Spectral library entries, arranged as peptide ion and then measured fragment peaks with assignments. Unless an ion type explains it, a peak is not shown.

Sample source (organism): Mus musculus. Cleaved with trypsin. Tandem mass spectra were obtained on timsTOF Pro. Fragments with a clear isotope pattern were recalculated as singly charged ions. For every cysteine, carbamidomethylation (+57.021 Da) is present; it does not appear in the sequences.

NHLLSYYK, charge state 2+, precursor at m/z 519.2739
- 252.108	389 b2+
- 310.175	284 y2+
- 365.191	487 b3+
- 478.275	238 b4+
- 547.299	326 b5-H2O+
- 560.272	395 y4+
- 565.308	413 b5+
- 673.354	754 y5+
- 710.360	525 b6-H2O+
- 786.438	1000 y6+
- 923.499	671 y7+
Confidence: firm

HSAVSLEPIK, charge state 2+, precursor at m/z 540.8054
- 260.196	57 y2+
- 296.133	70 b3+
- 357.249	304 y3+
- 395.202	152 b4+
- 468.283	79 y4-H2O+
- 482.237	81 b5+
- 567.320	49 a6+
- 577.306	51 b6-H2O+
- 595.315	258 b6+
- 696.368	149 a7+
- 706.350	111 b7-H2O+
- 724.361	810 b7+
- 785.476	102 y7+
- 856.511	375 y8+
- 943.543	410 y9+
- 1080.606	1000 precursor+
Confidence: firm

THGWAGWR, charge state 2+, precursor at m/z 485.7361
- 418.219	68 y3+
- 472.227	87 y4-NH3+
- 482.215	76 b4+
- 489.255	80 y4+
- 675.334	177 y5+
- 732.356	1000 y6+
- 869.413	192 y7+
Confidence: firm

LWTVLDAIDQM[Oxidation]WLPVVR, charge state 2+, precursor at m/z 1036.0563
- 300.169	58 b2+
- 383.207	37 b3-H2O+
- 401.216	100 b3+
- 470.307	1000 y4+
- 472.290	45 a4+
- 500.285	152 b4+
- 583.389	189 y5+
- 710.381	61 b6-H2O+
- 728.397	158 b6+
- 769.472	136 y6+
- 781.422	96 b7-H2O+
- 799.433	156 b7+
- 894.511	39 b8-H2O+
- 912.515	38 b8+
- 913.525	43 b8+ isotope
- 916.508	77 y7+
- 1159.590	171 y9+
- 1272.672	59 y10+
- 1343.711	77 y11+
- 1458.734	43 y12+
- 1670.893	68 y14+
- 1771.932	60 y15+
- 2071.103	947 precursor+
Confidence: firm